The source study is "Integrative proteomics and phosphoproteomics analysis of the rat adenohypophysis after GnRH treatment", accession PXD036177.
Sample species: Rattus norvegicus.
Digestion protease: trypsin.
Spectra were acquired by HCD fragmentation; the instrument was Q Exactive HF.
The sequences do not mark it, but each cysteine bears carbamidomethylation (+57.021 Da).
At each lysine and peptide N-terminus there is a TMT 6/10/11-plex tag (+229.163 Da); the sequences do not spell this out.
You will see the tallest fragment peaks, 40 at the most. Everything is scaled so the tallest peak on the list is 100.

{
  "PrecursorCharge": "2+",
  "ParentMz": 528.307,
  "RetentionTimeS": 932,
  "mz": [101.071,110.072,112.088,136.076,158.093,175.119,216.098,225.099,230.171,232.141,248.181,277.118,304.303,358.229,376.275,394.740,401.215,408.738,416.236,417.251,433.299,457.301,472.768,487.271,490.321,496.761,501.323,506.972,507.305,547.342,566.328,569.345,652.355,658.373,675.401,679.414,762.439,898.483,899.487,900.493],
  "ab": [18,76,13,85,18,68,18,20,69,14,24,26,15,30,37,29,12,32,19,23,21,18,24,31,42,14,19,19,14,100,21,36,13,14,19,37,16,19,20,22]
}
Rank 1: QEPPISR
Estimated probability: 0.80
Neutral mass: 1054.599 Da
Peak annotations:
101.07  imm(Q)
112.09  imm(R-NH3)
158.09  y(1)-NH3
175.12  y(1)
230.17  cleaved tag
358.23  b(1)
487.27  b(2)
569.35  y(5)